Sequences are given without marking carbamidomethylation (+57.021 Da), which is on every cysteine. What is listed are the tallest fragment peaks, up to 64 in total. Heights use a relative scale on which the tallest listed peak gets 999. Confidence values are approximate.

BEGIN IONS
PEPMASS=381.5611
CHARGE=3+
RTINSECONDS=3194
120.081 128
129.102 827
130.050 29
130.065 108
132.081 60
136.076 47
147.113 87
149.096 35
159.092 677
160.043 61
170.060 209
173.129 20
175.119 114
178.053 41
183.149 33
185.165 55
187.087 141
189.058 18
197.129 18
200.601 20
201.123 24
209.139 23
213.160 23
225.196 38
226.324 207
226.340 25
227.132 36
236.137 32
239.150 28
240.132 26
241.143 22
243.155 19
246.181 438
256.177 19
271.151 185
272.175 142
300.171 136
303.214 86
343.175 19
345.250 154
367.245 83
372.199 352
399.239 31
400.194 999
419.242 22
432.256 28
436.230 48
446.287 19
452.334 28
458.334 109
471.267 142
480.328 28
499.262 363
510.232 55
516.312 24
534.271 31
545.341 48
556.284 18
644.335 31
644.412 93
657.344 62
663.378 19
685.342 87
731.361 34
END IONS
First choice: RNEVWLVKV
Confidence in the match: confident, 99%
Competing matches: none
Formula: C53H87N15O13
Matched intensity: 58%
Backbone bonds with an ion: 6 of 8
Protein's organism: Rattus norvegicus
Marked peaks: b3+ (400.194); imm W (159.092); y2+ (246.181); b4+ (499.262); a3+ (372.199); b2+ (271.151); y3+ (345.250); a4+ (471.267); internal WL-CO (272.175); internal WL (300.171); y4+ (458.334); y5+ (644.412); b5+ (685.342); a5+ (657.344); internal LV-CO (185.165); internal VWL (399.239); internal LV (213.160); y3++ (173.129); b3++ (200.601); a2+ (243.155); b5++ (343.175)

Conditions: Derived from Rattus norvegicus. The sample: strain: Brown Norway; material: visual cortex; treatment: orchiectomy. Digested with trypsin. Spectra from Orbitrap Exploris 480.